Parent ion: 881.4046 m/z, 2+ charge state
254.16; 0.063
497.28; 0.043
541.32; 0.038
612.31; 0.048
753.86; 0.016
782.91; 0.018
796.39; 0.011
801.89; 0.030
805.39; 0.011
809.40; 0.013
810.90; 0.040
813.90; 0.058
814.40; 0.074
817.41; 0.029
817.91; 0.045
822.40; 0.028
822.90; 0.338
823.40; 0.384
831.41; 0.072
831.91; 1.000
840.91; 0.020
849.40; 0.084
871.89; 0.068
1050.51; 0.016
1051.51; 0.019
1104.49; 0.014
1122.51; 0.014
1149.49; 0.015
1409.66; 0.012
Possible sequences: not identified
Neutral mass: 1760.795 Da

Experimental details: Conditions of this sample: run type: standard; material: synthetic phosphopeptide library; library pool: 4. No biological sample was used; the peptides were synthesised.